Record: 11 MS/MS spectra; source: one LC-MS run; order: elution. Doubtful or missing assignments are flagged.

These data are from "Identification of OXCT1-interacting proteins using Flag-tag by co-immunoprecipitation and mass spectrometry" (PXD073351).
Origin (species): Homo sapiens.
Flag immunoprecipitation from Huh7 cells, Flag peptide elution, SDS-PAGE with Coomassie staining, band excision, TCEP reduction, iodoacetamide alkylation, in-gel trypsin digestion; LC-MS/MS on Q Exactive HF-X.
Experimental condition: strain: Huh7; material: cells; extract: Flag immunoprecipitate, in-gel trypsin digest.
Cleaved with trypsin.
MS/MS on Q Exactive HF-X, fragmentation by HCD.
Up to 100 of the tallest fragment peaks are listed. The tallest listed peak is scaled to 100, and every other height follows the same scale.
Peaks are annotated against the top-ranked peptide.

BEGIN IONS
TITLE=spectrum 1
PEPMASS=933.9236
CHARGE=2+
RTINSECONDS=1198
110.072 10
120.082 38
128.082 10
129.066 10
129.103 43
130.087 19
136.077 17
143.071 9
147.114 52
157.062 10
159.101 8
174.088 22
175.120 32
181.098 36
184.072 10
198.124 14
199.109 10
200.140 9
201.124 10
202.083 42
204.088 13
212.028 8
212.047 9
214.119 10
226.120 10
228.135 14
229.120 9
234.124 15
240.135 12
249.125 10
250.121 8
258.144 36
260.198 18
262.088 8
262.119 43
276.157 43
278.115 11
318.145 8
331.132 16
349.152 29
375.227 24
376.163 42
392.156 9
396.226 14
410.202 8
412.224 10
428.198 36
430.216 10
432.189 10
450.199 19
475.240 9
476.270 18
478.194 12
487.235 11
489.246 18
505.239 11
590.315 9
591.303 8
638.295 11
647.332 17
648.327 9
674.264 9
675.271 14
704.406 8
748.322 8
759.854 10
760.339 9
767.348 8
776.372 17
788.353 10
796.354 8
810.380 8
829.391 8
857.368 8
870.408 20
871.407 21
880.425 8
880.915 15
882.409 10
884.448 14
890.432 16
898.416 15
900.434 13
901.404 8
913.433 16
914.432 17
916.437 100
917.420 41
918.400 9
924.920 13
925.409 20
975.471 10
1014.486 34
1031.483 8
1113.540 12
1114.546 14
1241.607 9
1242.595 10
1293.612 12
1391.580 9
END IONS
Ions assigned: none
Leading candidate: unidentified
Neutral mass: 1865.833 Da

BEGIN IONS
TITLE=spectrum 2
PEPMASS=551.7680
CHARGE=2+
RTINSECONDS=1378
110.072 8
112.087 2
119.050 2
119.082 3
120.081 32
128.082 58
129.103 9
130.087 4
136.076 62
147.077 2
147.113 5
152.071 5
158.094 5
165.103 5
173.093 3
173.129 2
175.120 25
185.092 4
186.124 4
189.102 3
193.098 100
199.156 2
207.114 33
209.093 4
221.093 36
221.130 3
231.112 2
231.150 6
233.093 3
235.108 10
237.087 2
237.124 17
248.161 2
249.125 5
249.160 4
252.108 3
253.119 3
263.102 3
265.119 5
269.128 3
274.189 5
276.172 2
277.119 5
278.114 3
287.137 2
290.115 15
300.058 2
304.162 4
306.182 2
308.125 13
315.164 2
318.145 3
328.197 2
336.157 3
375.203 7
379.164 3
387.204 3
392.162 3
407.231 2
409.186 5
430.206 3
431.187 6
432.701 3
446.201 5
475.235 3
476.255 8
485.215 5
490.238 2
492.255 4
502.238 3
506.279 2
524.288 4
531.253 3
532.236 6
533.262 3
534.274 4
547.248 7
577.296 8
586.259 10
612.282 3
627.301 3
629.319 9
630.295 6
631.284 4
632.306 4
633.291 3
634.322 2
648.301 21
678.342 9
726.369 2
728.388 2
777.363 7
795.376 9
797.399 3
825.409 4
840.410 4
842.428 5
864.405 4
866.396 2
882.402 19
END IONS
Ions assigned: 175.120 is y1 +R, 304.162 is y2 +E, 375.203 is y3 +A, 476.255 is y4 +T, 577.296 is y5 +T, 678.342 is y6 +T, 825.409 is y7 +F, 278.114 is b2 +YN, 158.094 is y1-NH3, 287.137 is y2-NH3, 112.087 is imm. R-NH3, 120.081 is imm. F, 136.076 is imm. Y
Leading candidate: YNFTTTAER - probable
Mods: none; Neutral mass: 1101.521 Da; Order taken from the database: Y1-N2

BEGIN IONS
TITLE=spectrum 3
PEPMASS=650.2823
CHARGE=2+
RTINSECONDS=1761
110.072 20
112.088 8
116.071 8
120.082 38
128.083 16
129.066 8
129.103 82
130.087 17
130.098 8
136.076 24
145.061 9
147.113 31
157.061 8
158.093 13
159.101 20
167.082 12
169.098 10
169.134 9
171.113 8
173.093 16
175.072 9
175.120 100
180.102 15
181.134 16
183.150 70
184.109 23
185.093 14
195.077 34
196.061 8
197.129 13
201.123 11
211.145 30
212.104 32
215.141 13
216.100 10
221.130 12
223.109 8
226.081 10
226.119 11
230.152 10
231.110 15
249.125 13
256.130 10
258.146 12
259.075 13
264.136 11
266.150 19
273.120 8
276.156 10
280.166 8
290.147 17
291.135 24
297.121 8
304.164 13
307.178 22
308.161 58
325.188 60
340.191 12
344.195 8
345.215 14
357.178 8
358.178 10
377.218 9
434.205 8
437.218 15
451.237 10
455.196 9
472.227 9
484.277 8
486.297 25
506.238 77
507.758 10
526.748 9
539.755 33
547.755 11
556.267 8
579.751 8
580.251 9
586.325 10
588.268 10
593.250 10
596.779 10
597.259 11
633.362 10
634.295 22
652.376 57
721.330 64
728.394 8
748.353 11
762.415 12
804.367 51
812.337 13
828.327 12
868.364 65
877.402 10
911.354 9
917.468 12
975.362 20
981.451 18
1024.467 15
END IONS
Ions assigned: 175.120 is y1 +R, 290.147 is y2 +D, 437.218 is y3 +F, 812.337 is y6 +SQC[Carbamidomethyl], 975.362 is y7 +M[Dioxidation], 593.250 is y9^2 +PI, 212.104 is b2 +NP, 325.188 is b3 +I, 158.093 is y1-NH3, 273.120 is y2-NH3, 195.077 is b2-NH3, 307.178 is b3-H2O, 308.161 is b3-NH3, 184.109 is a2, 112.088 is imm. R-NH3, 120.082 is imm. F
Leading candidate: NPIM[Dioxidation]SQC[Carbamidomethyl]FDR - probable
Mods: dioxidation on M4 and carbamidomethylation on C7; Neutral mass: 1298.550 Da; Order taken from the database: S5-C7

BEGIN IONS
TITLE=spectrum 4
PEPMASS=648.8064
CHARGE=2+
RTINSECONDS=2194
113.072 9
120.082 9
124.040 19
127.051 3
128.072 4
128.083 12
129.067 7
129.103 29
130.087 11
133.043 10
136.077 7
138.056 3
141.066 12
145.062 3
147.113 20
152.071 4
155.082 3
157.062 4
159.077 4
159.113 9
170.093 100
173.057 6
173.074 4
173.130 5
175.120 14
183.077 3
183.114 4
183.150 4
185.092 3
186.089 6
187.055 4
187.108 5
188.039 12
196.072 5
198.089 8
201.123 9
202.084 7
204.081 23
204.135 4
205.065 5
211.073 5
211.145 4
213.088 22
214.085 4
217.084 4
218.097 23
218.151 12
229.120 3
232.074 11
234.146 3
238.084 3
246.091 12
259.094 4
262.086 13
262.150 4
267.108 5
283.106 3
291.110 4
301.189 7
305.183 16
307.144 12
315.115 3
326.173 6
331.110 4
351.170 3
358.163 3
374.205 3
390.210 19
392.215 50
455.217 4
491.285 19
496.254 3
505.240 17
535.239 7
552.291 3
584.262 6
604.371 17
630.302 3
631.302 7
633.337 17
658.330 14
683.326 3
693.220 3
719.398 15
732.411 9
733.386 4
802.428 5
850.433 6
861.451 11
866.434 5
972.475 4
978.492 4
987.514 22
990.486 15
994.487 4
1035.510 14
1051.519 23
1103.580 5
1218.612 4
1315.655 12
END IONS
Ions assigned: 147.113 is y1 +K, 218.151 is y2 +A, 305.183 is y3 +S, 392.215 is y4 +S, 491.285 is y5 +V, 604.371 is y6 +L, 719.398 is y7 +D, 866.434 is y8 +M[Oxidation], 994.487 is y10 +GA, 1051.519 is y11 +G, 246.091 is b2 +[Carbamidomethyl]-GM, 129.103 is y1-H2O, 130.087 is y1-NH3, 201.123 is y2-NH3, 374.205 is y4-H2O, 802.428 is y8-CH4SO, 987.514 is y11-CH4SO, 218.097 is a2, 186.089 is int. GGA
Leading candidate: [Carbamidomethyl]-GMGGAM[Oxidation]DLVSSAK - outside chance; alternatively [Carbamidomethyl]-GM[Oxidation]GGAMDLVSSAK - outside chance; alternatively GM[Carbamidomethyl]GGAM[Oxidation]DLVSSAK - outside chance
The doubt is over which residue is modified.
Neutral mass: 1295.598 Da

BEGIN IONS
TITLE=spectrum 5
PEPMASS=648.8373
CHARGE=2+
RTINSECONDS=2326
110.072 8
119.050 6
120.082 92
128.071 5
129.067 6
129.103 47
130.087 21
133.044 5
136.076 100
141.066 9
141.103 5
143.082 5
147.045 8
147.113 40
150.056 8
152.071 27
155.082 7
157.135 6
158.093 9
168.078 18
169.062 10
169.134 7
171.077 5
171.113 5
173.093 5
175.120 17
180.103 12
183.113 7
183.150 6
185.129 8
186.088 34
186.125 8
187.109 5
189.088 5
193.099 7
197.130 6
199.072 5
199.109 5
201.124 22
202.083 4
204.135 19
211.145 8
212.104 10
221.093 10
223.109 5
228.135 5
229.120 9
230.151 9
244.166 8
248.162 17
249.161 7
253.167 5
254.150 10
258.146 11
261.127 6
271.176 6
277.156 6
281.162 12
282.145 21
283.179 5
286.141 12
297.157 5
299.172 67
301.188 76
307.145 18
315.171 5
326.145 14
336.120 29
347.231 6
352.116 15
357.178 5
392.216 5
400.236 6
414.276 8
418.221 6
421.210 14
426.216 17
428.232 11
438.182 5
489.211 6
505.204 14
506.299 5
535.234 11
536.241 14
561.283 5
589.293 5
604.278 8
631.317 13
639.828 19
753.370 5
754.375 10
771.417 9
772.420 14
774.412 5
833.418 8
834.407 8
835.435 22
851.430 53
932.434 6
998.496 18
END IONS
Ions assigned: 147.113 is y1 +K, 248.162 is y2 +T, 347.231 is y3 +V, 851.430 is y7, 426.216 is y7^2, 998.496 is y8 +F, 186.088 is b2 +QG, 299.172 is b3 +L, 129.103 is y1-H2O, 130.087 is y1-NH3, 230.151 is y2-H2O, 833.418 is y7-H2O, 834.407 is y7-NH3, 168.078 is b2-H2O, 169.062 is b2-NH3, 281.162 is b3-H2O, 282.145 is b3-NH3, 428.232 is b4-H2O, 932.434 is b8-H2O, 158.093 is a2, 271.176 is a3, 639.828 is precursor-H2O^2, 171.113 is int. GL, 183.113 is int. VT-H2O, 201.124 is int. VT, 261.127 is int. FP[Oxidation], 489.211 is int. FP[Oxidation]NN, 505.204 is int. P[Oxidation]NNY, 604.278 is int. P[Oxidation]NNYV, 120.082 is imm. F, 136.076 is imm. Y
Leading candidate: QGLFP[Oxidation]NNYVTK - outside chance
Neutral mass: 1295.660 Da

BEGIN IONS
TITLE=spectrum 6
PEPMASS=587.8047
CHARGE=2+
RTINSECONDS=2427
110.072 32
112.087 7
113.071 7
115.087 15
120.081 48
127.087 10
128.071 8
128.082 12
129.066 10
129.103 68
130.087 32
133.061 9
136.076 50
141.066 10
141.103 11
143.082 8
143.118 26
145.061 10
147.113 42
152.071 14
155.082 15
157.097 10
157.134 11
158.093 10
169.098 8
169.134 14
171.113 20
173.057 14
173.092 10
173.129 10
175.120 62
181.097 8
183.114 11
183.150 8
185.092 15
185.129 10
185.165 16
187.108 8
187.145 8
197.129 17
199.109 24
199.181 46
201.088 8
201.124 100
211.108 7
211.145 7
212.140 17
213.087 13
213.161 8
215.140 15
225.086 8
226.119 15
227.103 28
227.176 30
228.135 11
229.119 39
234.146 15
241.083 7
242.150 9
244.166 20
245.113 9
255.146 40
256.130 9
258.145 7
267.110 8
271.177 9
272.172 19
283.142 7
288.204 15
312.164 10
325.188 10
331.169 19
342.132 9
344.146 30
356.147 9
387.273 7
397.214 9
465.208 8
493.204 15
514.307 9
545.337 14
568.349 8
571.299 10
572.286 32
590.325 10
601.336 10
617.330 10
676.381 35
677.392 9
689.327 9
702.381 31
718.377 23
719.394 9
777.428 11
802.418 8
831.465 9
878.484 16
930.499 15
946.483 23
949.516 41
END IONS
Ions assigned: 175.120 is y1 +R, 288.204 is y2 +L, 617.330 is y5 +SP[Oxidation]E, 718.377 is y6 +T, 831.465 is y7 +I, 946.483 is y8 +D, 229.119 is b2 +DL, 344.146 is b3 +D, 158.093 is y1-NH3, 271.177 is y2-NH3, 211.108 is b2-H2O, 201.124 is a2, 112.087 is imm. R-NH3
Leading candidate: DLDITSP[Oxidation]ELR - uncertain
Neutral mass: 1173.595 Da

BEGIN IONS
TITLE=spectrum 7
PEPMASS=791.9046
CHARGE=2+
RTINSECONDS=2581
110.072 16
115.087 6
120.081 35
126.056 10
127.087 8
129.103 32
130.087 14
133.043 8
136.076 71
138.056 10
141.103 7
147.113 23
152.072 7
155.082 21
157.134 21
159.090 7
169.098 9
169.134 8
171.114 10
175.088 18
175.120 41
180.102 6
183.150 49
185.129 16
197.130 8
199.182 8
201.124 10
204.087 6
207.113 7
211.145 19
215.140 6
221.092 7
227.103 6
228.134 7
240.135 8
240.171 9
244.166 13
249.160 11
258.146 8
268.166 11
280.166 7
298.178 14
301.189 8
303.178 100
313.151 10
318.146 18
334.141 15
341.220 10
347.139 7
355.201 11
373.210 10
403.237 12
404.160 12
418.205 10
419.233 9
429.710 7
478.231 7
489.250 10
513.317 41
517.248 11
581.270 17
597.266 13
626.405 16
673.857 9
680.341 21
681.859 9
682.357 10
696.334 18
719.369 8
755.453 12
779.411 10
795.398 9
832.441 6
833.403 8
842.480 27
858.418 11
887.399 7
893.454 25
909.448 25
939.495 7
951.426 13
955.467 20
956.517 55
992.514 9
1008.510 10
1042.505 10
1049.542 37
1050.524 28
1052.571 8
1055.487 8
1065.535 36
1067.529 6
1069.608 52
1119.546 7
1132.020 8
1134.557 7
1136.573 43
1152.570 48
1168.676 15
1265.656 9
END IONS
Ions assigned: none
Leading candidate: no peptide assigned
Neutral mass: 1581.795 Da

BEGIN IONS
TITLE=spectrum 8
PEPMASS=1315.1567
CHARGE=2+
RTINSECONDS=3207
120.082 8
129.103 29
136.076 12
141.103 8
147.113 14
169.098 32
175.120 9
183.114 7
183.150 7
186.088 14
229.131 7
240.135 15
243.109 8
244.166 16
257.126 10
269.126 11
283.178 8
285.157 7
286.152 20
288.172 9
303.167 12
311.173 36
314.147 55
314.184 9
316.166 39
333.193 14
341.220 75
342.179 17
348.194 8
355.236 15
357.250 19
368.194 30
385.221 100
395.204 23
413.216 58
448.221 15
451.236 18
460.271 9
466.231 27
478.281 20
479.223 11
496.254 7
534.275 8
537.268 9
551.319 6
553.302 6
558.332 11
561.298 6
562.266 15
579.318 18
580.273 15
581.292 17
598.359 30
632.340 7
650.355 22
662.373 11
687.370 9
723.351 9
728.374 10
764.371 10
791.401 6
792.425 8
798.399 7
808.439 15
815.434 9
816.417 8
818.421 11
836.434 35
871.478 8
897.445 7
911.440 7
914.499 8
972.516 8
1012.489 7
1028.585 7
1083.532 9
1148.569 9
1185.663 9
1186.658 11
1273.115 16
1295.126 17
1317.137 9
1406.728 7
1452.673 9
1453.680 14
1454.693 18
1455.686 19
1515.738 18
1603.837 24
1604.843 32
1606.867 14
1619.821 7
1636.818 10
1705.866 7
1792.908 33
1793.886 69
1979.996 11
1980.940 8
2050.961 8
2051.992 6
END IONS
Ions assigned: 147.113 is y1 +K, 244.166 is y2 +P, 341.220 is y3 +P, 478.281 is y4 +H, 764.371 is y8, 911.440 is y9 +F, 1012.489 is y10 +T, 1083.532 is y11 +A, 1454.693 is y14 +GWQ, 1793.886 is y17 +PLQ[Deamidated], 897.445 is y17^2, 2050.961 is y19 +AW, 303.167 is b3 +SSK, 466.231 is b4 +Y, 579.318 is b5 +I, 650.355 is b6 +A, 836.434 is b7 +W, 1979.996 is b18, 129.103 is y1-H2O, 460.271 is y4-H2O, 285.157 is b3-H2O, 448.221 is b4-H2O, 561.298 is b5-H2O, 632.340 is b6-H2O, 818.421 is b7-H2O, 551.319 is a5, 808.439 is a7, 348.194 is int. YIA, 534.275 is int. YIAW, 120.082 is imm. F, 136.076 is imm. Y, 1455.686 is y14 iso1
Leading candidate: SSKYIAWPLQ[Deamidated]GWQATFGGGDHPPK - uncertain; alternatively SSKYIAWPLQGWQ[Deamidated]ATFGGGDHPPK - outside chance
The doubt is over which residue is modified.
Neutral mass: 2628.299 Da

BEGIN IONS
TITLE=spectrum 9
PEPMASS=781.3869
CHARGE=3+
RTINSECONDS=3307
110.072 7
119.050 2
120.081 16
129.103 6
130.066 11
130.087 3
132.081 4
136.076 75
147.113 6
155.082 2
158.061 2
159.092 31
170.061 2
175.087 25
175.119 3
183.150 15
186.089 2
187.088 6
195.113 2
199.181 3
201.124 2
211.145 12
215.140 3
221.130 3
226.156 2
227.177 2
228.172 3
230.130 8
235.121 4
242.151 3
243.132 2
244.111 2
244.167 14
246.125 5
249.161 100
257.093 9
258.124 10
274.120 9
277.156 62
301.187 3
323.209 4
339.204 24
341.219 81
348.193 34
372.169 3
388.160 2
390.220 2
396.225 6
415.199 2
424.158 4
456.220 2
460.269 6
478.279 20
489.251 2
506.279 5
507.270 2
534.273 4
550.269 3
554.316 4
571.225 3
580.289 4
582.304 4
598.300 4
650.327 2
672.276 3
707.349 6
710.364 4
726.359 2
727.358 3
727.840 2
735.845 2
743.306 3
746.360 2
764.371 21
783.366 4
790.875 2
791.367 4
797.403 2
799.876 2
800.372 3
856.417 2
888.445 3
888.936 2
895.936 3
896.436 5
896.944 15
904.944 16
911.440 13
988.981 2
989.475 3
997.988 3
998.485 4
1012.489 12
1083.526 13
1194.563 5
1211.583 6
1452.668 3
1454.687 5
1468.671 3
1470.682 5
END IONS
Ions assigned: none
Leading candidate: unidentified
Neutral mass: 2341.139 Da

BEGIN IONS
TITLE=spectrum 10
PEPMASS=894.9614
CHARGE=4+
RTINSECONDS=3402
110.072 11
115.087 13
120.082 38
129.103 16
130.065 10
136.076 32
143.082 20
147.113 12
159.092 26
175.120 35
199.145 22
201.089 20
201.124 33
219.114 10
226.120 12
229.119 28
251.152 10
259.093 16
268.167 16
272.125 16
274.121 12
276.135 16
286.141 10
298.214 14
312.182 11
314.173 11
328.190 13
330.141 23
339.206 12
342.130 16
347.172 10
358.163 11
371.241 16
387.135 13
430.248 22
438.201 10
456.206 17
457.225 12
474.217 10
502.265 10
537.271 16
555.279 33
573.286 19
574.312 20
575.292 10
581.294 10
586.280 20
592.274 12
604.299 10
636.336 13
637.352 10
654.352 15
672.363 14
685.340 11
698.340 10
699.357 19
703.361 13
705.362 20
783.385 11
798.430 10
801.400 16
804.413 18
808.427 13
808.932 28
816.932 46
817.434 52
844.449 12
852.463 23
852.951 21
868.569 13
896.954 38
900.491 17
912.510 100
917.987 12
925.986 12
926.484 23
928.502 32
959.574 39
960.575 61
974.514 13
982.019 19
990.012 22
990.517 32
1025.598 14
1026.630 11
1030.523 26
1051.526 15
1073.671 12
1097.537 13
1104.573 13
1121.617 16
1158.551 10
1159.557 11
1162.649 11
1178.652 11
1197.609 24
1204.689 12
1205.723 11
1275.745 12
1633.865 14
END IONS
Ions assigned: 175.120 is y1 +R, 312.182 is y2 +H, 574.312 is y4 +YV, 912.510 is y7 +PQI, 1025.598 is y8 +I, 1162.649 is y9 +H, 1275.745 is y10 +I, 816.932 is y13^2 +P[Oxidation]ED, 852.463 is y14^2 +A, 925.986 is y15^2 +F, 990.012 is y17^2 +GA, 143.082 is b2 +AA, 272.125 is b3 +E, 474.217 is b5 +TT, 573.286 is b6 +V, 672.363 is b7 +V, 801.400 is b8 +E, 1158.551 is b11 +VEE, 798.430 is y6-NH3, 808.427 is y13-NH3^2, 456.206 is b5-H2O, 555.279 is b6-H2O, 654.352 is b7-H2O, 783.385 is b8-H2O, 115.087 is a2, 276.135 is int. GAF, 286.141 is int. DIG, 328.190 is int. VVE, 339.206 is int. IPQ, 347.172 is int. GAFA, 358.163 is int. EVE, 502.265 is int. PQIY, 110.072 is imm. H, 120.082 is imm. F, 136.076 is imm. Y, 817.434 is y13^2 iso1, 926.484 is y15^2 iso1, 990.517 is y17^2 iso1, 1159.557 is b11 iso1
Leading candidate: AAETTVVEVEEIVDIGAFAP[Oxidation]EDIHIPQIYVHR - uncertain; alternatively AAETTVVEVEEIVDIGAFAPEDIH[Oxidation]IPQIYVHR - outside chance
The doubt is over which residue is modified.
Neutral mass: 3575.816 Da

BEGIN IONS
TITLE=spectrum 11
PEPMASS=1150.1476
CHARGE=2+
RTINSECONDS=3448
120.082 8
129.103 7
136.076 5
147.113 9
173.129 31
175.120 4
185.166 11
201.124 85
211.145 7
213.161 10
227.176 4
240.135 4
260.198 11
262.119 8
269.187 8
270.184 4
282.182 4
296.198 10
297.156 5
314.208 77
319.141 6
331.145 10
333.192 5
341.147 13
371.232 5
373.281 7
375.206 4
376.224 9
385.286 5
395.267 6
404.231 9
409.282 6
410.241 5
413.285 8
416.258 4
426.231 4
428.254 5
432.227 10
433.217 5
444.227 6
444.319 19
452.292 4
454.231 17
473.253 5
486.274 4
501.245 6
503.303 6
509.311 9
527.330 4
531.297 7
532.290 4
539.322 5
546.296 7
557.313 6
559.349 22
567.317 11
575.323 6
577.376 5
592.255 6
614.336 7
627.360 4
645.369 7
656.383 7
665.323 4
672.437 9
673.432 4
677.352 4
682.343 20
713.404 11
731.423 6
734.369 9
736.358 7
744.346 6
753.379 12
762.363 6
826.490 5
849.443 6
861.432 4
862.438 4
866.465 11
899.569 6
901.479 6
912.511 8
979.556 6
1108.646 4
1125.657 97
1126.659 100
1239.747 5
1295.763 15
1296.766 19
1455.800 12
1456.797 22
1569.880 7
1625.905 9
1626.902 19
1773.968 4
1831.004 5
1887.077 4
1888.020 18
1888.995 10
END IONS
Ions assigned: 147.113 is y1 +K, 260.198 is y2 +L, 373.281 is y3 +L, 444.319 is y4 +A, 559.349 is y5 +D, 672.437 is y6 +I, 899.569 is y8 +NL, 1125.657 is y10 +PE, 1295.763 is y12 +GI, 1455.800 is y13 +C[Carbamidomethyl], 1625.905 is y15 +GL, 201.124 is b2 +TV, 314.208 is b3 +L, 731.423 is b8, 129.103 is y1-H2O, 1108.646 is y10-NH3, 296.198 is b3-H2O, 395.267 is b4-H2O, 452.292 is b5-H2O, 509.311 is b6-H2O, 656.383 is b7-H2O, 713.404 is b8-H2O, 826.490 is b9-H2O, 173.129 is a2, 185.166 is int. VL-CO, 211.145 is int. IP, 213.161 is int. VL, 227.176 is int. LI, 262.119 is int. GGF, 270.184 is int. LVG, 319.141 is int. GGFG, 331.145 is int. GLC[Carbamidomethyl], 341.147 is int. PEN, 375.206 is int. GFGL, 444.227 is int. LC[Carbamidomethyl]GI, 454.231 is int. IPEN, 567.317 is int. PENLI, 682.343 is int. PENLID, 120.082 is imm. F, 1126.659 is y10 iso1, 1296.766 is y12 iso1
Leading candidate: TVLVGGFGLC[Carbamidomethyl]GIPENLIDALLK - secure
Mods: carbamidomethylation on C10; Neutral mass: 2298.281 Da; Order taken from the database: T1-V2, V4-F7, G11-I12, P13-E14, N15-L16